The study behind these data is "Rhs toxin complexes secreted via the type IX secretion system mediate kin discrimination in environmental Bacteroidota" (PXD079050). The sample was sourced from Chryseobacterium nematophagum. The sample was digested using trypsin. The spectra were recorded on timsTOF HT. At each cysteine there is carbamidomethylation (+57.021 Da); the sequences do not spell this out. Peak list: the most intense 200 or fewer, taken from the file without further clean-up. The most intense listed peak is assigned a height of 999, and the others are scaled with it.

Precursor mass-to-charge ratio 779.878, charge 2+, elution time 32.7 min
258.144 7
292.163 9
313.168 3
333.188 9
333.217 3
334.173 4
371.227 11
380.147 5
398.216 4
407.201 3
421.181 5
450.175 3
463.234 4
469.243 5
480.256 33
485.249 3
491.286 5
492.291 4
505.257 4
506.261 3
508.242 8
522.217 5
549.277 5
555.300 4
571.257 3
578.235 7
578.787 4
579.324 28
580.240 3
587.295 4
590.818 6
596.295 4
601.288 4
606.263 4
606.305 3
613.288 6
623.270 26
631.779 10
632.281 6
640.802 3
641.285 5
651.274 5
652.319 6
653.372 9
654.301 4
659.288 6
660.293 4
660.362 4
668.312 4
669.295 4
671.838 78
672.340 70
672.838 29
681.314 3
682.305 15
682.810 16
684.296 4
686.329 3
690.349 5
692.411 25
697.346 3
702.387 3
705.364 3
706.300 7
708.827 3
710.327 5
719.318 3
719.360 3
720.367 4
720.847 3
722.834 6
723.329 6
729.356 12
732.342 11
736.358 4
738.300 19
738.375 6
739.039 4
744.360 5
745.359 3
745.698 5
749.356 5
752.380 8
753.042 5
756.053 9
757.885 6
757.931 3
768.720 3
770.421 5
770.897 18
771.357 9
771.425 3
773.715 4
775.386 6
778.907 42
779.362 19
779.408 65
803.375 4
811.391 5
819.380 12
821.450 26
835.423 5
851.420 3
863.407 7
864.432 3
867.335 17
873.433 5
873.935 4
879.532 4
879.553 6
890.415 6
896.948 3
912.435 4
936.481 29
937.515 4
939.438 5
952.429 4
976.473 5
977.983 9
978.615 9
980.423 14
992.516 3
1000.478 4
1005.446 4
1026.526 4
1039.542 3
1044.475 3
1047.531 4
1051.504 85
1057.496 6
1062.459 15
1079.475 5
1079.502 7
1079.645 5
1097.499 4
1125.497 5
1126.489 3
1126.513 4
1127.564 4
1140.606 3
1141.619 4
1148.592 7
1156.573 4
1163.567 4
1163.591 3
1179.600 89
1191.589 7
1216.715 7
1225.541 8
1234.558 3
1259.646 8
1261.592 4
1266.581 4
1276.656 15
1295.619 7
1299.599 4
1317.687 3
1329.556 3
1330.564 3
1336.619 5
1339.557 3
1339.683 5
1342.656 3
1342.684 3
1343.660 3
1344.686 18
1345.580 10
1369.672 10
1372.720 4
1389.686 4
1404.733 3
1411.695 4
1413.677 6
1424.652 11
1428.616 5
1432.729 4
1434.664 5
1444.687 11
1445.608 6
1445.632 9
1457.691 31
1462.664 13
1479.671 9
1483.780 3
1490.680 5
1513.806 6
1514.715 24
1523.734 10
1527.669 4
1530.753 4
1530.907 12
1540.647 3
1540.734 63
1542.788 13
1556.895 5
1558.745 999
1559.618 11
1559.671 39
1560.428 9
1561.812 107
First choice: TDYKDDEIVFSAR (very high)
Mods: none
Monoisotopic mass: 1557.7311 Da
Share of listed intensity explained: 57%
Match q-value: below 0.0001
Neutral mass: 1557.741 Da
Order not shown by the fragments: S11-R13
Peak labels:
y(3): 333.188
y(4): 480.256
y(5): 579.324
y(6): 692.411
y(7): 821.450
y(8): 936.481
y(9): 1051.504
y(10): 1179.600
y(11): 1342.656
y(11)(2+): 671.838
y(12): 1457.691
y(12)(2+): 729.356
b(3): 380.147
b(4): 508.242
b(5): 623.270
b(6): 738.300
b(7): 867.335
b(8): 980.423
b(9): 1079.502
y(4)-17: 463.234
y(12)-17(2+): 720.847
b(9)-17: 1062.459
b(12)-17(2+): 684.296
a(8): 952.429
prec-17(2+): 771.357
prec: 1558.745
internal-DYKD: 522.217
y(11)(2+) 13C: 672.340
y(11)(2+) 13C2: 672.838
y(11) 13C: 1343.660